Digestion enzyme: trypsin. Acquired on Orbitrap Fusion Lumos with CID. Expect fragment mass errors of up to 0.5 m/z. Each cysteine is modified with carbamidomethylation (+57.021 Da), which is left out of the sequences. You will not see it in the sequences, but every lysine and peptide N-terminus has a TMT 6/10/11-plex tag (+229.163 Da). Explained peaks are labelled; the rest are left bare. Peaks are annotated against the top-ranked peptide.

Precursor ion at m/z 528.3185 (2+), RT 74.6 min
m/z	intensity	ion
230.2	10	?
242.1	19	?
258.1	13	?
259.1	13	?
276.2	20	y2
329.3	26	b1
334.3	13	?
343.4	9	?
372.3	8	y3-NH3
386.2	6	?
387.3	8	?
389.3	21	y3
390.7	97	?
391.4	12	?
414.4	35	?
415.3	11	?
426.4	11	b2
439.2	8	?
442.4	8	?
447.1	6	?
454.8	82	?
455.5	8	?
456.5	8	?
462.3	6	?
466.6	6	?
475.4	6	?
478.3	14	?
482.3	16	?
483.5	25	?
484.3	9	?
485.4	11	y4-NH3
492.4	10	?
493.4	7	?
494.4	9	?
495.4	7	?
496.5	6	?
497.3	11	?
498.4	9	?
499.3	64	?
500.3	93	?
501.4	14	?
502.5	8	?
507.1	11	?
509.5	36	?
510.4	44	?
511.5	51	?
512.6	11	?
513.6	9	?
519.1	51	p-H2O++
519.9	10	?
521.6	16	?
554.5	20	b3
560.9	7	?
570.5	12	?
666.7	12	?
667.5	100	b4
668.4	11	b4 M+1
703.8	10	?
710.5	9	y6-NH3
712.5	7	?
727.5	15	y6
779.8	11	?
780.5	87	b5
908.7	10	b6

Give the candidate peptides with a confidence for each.
VPQILQE - 99%

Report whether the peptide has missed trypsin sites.
Missed cleavages: none.

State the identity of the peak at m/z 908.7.
The peak at m/z 908.7 is assigned to b6, which represents the first 6 residues (VPQILQ), charge 1+.